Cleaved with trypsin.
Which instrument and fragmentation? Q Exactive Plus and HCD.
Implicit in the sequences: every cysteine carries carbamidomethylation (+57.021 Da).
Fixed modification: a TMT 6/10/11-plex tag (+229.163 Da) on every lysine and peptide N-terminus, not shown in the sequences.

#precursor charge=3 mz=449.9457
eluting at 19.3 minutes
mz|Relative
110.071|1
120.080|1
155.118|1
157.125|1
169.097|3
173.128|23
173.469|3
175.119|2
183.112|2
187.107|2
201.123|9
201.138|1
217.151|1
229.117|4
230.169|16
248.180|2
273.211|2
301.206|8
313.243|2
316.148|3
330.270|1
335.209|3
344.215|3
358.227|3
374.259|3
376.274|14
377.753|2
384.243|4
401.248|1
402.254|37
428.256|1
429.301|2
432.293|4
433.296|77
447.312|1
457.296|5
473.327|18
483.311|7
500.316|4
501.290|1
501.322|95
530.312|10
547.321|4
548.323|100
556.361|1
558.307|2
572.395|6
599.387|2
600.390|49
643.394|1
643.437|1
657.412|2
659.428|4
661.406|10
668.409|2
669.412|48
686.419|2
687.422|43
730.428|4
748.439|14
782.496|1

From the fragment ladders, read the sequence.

The neutral mass is 1346.815 Da for the 3+ precursor at m/z 449.9457.

In the y series, reading runs from the C-terminus and begins at water plus a proton (19.018):
y1 376.274: +357.256 = K(+229.16)
y2 433.296: +57.022 = G
y3 548.323: +115.027 = D
y4 661.406: +113.083 = L/I
y5 748.439: +87.033 = S
Intact peptide (MH+) less the final y ion: 599.38 = a stretch that the mass alone does not identify

For the b series, read from the N-terminus and start from a proton (1.007):
b1 301.206: +300.199 = A with the terminal +229.16
b2 402.254: +101.048 = T
b3 501.322: +99.068 = V
b4 600.390: +99.068 = V
b5 687.422: +87.032 = S

Spectrum assigned to ATVVSLDGK (calc. 1346.818 Da). The steps do not tell L from I, so the letters chosen there are not shown by the ladders.

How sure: firm, 99%
Assigned peaks:
548.323: y3
501.322: b3
433.296: y2
600.390: b4
669.412: b5-H2O
687.422: b5
402.254: b2
173.128: int. TV-CO
473.327: a3
230.169: tag ion
748.439: y5
376.274: y1
661.406: y4
530.312: y3-H2O
201.123: int. TV
301.206: b1
483.311: b3-H2O
572.395: a4
659.428: a5
384.243: b2-H2O
730.428: y5-H2O
229.117: int. LD
169.097: int. VS-H2O
316.148: int. SLD
374.259: a2
273.211: a1
187.107: int. VS
183.112: int. TV-H2O
643.394: y4-H2O
217.151: y2++
782.496: b6-H2O